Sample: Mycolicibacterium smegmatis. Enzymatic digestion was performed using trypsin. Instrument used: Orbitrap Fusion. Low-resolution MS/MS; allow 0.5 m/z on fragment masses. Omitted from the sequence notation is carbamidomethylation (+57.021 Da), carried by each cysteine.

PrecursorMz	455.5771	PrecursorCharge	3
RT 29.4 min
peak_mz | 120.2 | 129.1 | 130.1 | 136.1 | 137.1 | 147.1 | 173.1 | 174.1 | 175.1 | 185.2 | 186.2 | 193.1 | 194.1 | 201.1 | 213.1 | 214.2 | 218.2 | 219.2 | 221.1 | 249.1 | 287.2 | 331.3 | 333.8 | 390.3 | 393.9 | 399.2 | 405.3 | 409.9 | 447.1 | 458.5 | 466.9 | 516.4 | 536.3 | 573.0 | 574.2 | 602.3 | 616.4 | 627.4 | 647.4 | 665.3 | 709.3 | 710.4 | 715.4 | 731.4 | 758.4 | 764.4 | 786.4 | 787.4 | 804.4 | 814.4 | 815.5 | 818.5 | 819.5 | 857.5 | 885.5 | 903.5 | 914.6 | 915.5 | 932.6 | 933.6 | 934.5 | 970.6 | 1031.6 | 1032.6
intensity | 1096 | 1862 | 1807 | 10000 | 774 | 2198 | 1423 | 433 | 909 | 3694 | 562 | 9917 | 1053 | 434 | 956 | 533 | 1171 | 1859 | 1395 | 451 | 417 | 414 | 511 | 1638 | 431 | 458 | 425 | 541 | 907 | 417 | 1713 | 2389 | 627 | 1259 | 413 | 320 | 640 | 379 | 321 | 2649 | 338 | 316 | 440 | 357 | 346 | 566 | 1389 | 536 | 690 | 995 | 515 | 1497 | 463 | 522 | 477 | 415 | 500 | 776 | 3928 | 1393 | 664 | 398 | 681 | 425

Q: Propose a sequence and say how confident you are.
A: GYIVNSDRELAK
Estimated confidence: 99%

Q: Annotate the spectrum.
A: 129.1 = y1-H2O, 136.1 = immonium Y, 147.1 = y1, 193.1 = a2, 201.1 = y2-NH3, 218.2 = y2, 221.1 = b2, 331.3 = y3, 405.3 = a4, 409.9 = y7 2+, 466.9 = y8 2+, 516.4 = y9 2+, 573.0 = y10 2+, 731.4 = y6, 818.5 = y7, 819.5 = y7 isotope, 915.5 = y8-NH3, 932.6 = y8, 933.6 = y8 isotope, 1031.6 = y9, 1032.6 = y9 isotope